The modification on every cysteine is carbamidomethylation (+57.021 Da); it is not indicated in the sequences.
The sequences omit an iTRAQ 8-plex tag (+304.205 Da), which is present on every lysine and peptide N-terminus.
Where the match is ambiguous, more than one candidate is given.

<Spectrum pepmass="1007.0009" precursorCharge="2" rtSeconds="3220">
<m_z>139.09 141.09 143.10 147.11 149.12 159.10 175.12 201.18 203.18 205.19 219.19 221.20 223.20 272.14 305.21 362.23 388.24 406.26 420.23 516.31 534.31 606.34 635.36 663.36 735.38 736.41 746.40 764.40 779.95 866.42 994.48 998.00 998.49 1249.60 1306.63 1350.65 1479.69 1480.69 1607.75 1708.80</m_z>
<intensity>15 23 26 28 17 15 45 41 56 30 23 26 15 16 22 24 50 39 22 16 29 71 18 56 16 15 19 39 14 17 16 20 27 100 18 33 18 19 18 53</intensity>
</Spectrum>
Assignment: TQETPSAQMEGFLNR (confidence 0.99)
Formula: C78[13C]7H137N24[15N]O29S
Intensity explained: 54%
Bond coverage: 9 of 14
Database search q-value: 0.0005
Precursor neutral mass: 2011.987 Da
Annotation:
m/z 1249.60: y11
m/z 606.34: y5
m/z 663.36: b3
m/z 175.12: y1
m/z 764.40: b4
m/z 406.26: b1
m/z 1350.65: y12
m/z 534.31: b2
m/z 998.49: p-NH3^2+
m/z 998.00: p-H2O^2+
m/z 746.40: b4-H2O
m/z 1480.69: y13 iso1
m/z 1479.69: y13
m/z 1607.75: y14
m/z 635.36: a3
m/z 866.42: y7
m/z 272.14: y2-NH3
m/z 994.48: y8
m/z 516.31: b2-H2O
m/z 735.38: y6

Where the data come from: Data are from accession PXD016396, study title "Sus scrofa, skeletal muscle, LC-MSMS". Sample source (organism): Sus scrofa domesticus. Recorded for this sample: run type: fraction series; strain: Duroc x Landrace x Large White crossbred; material: longissimus dorsi skeletal muscle; multiplexed diets: control (1.31% lysine), lysine deficiency (0.83% lysine), lysine rescue, pooled reference; fraction: 14. Enzyme: trypsin. Fragmentation was carried out by HCD, with Orbitrap Fusion as the instrument.